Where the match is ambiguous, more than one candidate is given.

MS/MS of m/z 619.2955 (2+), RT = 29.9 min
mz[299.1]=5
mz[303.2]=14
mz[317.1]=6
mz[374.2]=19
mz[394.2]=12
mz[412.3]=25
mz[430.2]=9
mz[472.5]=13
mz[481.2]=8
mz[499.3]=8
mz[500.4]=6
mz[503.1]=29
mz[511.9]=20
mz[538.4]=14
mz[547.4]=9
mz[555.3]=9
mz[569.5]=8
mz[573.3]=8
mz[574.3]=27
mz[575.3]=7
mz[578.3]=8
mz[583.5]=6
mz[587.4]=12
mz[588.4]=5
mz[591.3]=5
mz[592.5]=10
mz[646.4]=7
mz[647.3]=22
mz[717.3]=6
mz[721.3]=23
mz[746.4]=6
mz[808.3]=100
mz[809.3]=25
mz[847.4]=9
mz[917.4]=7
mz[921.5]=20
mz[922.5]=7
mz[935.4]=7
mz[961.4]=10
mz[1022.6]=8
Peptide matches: {"GSATLSM(ox)AEAGAR": 0.99}
Modified residues: oxidation on M7 | Chemical formula: C48H84N16O20S | Error: -0.3 ppm | Explained intensity: 64% | Bond coverage: 8 of 12 | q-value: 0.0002
Ion assignments:
- b4-H2O+, 299.1
- y3+, 303.2
- b4+, 317.1
- y4+, 374.2
- b5-H2O+, 412.3
- b5+, 430.2
- b6-H2O+, 499.3
- y10++, 511.9
- y11++, 547.4
- y6+, 574.3
- y6+ isotope, 575.3
- b7-H2O+, 646.4
- b8-H2O+, 717.3
- y7+, 721.3
- y8+, 808.3
- y8+ isotope, 809.3
- b10-H2O+, 917.4
- y9+, 921.5
- y9+ isotope, 922.5
- b10+, 935.4
- y10+, 1022.6

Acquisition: The sample analysed here came from Trypanosoma cruzi Dm28c. Protein digestion was performed with trypsin. The peptides were measured on LTQ Orbitrap XL ETD. Fragments were measured at unit resolution, so match them within 0.5 m/z.